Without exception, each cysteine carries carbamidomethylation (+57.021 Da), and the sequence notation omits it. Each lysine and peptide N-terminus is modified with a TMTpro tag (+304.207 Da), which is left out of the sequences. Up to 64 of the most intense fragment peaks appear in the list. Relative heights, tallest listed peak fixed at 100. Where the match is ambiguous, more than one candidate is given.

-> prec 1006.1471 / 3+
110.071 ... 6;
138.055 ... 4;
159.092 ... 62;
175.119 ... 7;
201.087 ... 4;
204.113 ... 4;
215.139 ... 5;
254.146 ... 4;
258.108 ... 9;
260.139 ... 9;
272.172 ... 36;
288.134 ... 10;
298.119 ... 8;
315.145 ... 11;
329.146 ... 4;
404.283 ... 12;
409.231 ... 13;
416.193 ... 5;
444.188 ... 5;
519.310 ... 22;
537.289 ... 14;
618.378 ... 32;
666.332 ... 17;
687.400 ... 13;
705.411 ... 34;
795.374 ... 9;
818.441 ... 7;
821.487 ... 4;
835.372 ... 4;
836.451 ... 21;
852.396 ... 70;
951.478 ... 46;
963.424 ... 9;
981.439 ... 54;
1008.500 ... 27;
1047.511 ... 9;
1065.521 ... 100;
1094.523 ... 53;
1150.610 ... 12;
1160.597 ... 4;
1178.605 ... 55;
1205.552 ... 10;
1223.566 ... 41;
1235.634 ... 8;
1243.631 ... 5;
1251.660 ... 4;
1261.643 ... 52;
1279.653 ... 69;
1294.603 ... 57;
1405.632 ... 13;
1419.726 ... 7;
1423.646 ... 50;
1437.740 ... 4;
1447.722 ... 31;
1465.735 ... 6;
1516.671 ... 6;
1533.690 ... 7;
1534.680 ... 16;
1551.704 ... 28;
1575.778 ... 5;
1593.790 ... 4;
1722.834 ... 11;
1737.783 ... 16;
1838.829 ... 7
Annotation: immonium H (110.071), immonium W (159.092), y1 (175.119), int. EA (201.087), int. LT (215.139), int. QE (258.108), int. TW-CO (260.139), y2 (272.172), int. TW (288.134), int. WQ (315.145), int. QEA (329.146), b1 (404.283), y3 (409.231), int. TWQ (416.193), int. WQE (444.188), b2 (519.310), y4 (537.289), b3 (618.378), y5 (666.332), b4-H2O (687.400), b4 (705.411), y6 (795.374), b5-H2O (818.441), y7-NH3 (835.372), b5 (836.451), y7 (852.396), b6 (951.478), y8-H2O (963.424), y8 (981.439), b7 (1008.500), b8-H2O (1047.511), b8 (1065.521), y9 (1094.523), a9 (1150.610), b9-H2O (1160.597), b9 (1178.605), y10-H2O (1205.552), y10 (1223.566), a10 (1251.660), b10-H2O (1261.643), b10 (1279.653), y11 (1294.603), y12-H2O (1405.632), y12 (1423.646), a11 (1437.740), b11-H2O (1447.722), b11 (1465.735), y13-H2O (1533.690), y13-NH3 (1534.680), y13 (1551.704), b12-H2O (1575.778), b12 (1593.790), b13 (1722.834), y14 (1737.783), y15 (1838.829)
Matches: {"VDVSMDGGLTWQEAELEGEEQHPR": "99%"}
Modified residues: only the fixed ones; Calculated mass: 3015.4205 Da; Precursor error: -0.3 ppm; Explained intensity: 96%; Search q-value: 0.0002; From protein: Sulfite oxidase, mitochondrial (Suox, Q07116); Position in protein: 461-484

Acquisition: Organism: Rattus norvegicus. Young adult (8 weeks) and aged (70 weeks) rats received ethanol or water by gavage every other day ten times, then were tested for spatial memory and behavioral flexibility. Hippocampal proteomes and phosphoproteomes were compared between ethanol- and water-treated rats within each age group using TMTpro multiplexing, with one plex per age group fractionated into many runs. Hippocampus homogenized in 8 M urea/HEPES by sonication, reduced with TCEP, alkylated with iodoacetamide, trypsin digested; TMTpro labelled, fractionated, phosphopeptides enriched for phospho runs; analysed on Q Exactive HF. The sample: material: hippocampus; time: aged (70 weeks old at start); tmt mix: ethanol gavage and water gavage rats; fraction: 12. Digestion of the proteins employed trypsin. Instrument = Q Exactive HF.